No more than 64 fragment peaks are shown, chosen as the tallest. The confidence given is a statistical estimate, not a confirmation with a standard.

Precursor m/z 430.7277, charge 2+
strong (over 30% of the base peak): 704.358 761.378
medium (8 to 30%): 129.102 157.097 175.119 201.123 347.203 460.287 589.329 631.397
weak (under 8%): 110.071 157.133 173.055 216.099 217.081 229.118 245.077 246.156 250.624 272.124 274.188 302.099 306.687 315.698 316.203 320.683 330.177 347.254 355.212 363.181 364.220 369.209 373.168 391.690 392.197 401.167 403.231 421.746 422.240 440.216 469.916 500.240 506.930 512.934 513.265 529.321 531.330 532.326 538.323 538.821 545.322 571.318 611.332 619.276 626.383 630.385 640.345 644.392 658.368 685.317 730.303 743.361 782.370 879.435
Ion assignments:
- y1, 175.119
- y2, 246.156
- y3, 347.203
- y4, 460.287
- y5, 589.329
- y6, 704.358
- y7, 761.378
- b2, 157.097
- b3, 272.124
- b4, 401.167
- y3-NH3, 330.177
- y5-H2O, 571.318
- y7-H2O, 743.361
- a2, 129.102
- int GD, 173.055
- int DE-CO, 217.081
- int DE, 245.077
- int GDE, 302.099
Candidate peptides:
1. VGDEITAR, probability 99%
PTMs: none; Formula: C35H61N11O14; Precursor mass error: +1.0 ppm; Intensity explained: 66%; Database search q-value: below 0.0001; Organism: Akkermansia muciniphila; Neutral mass: 859.441 Da; Residues the ladder does not order: none
Probably mixed in: ALEKRPFPPGQHGMR, 4+, precursor 430.98. Ions: y3 363.181, y4 500.240, y6 685.317, y7 782.370

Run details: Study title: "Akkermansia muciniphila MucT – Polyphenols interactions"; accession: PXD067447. Sample organism: Akkermansia muciniphila ATCC BAA-835. Conditions of this sample: strain: MucT (ATCC BAA-835); material: cells; medium: basal medium; treatment: vehicle control; time: 12 h. For digestion, trypsin was used. The peptide ions were fragmented by HCD; the mass spectrometer was Orbitrap Exploris 480.